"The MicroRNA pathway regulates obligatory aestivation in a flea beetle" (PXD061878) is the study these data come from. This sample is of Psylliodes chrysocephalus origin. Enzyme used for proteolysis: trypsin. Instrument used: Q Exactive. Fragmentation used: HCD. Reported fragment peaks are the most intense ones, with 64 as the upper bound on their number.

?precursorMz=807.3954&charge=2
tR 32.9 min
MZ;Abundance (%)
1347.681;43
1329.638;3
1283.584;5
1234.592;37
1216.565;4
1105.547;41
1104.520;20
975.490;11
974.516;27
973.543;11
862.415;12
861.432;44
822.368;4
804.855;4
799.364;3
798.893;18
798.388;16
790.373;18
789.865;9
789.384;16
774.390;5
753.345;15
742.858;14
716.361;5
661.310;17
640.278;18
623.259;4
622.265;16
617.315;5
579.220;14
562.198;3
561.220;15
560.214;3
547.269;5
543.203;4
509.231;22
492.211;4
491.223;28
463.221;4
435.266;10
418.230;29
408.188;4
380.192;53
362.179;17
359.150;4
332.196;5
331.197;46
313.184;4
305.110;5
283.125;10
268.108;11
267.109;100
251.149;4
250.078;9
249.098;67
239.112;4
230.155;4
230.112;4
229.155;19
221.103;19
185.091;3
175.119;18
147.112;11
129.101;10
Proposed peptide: EHLEMISLNESPSK
Match confidence: 99%
PTMs: none | Chemical formula: C68H112N18O25S | Bonds covered: 12 of 13 | Organism: Psylliodes chrysocephalus | Order taken from the database: P12-S13
Interpreted peaks: 267.109: b2; 249.098: b2-H2O; 380.192: b3; 331.197: y3; 861.432: y8; 1347.681: y12; 1105.547: y10; 1234.592: y11; 418.230: y4; 491.223: b4-H2O; 974.516: y9; 509.231: b4; 798.893: p-NH3^2; 640.278: b5; 661.310: y6; 362.179: b3-H2O; 798.388: p-H2O^2; 622.265: b5-H2O; 753.345: b6; 742.858: y13^2; 147.112: y1; 129.101: y1-H2O; 547.269: y5; 1283.584: b11; 774.390: y7; 1216.565: y11-H2O; 239.112: a2; 822.368: b7-H2O; 251.149: internal HL; 313.184: y3-H2O; 185.091: internal SP